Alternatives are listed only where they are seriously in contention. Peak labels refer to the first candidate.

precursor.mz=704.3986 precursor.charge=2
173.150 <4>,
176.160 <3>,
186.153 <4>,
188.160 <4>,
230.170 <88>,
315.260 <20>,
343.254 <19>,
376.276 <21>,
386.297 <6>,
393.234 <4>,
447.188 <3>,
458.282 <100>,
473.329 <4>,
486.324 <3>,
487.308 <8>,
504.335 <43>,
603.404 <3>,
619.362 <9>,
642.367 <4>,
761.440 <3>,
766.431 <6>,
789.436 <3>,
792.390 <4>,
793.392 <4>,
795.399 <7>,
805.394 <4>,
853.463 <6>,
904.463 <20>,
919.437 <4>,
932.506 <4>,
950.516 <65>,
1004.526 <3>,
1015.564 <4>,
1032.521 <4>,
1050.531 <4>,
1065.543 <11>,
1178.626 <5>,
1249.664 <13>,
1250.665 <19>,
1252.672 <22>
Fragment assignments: 230.170 [intact tag]; 315.260 [a1]; 343.254 [b1]; 376.276 [y1]; 447.188 [int. DPSF]; 458.282 [b2]; 486.324 [y2-H2O]; 487.308 [y2-NH3]; 504.335 [y2]; 619.362 [y3]; 642.367 [b4]; 761.440 [a5]; 766.431 [y4]; 789.436 [b5]; 853.463 [y5]; 904.463 [b6]; 932.506 [y6-H2O]; 950.516 [y6]; 1004.526 [a7]; 1032.521 [b7]; 1065.543 [y7]
Candidate: [+229.1629]-IDPSFDQK[+229.1629] (high)
Mods: a TMT 6/10/11-plex tag on the N-terminus and a TMT 6/10/11-plex tag on K8
Molecular formula: C58[13C]8H104N12[15N]2O19
Calculated mass: 1406.7811 Da
Mass error: +1.1 ppm
Observed mass: 1406.783 Da
Order not shown by the fragments: none

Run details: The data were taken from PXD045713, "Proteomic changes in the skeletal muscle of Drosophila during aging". The sample was obtained from Drosophila melanogaster. Sample details: run type: fraction series; strain: w1118; material: thorax (skeletal muscle), male; mixed conditions: age 1 week and 8 weeks; fraction: 15. Protease for the digest: trypsin. The instrument was Orbitrap Fusion, and the fragmentation method was HCD.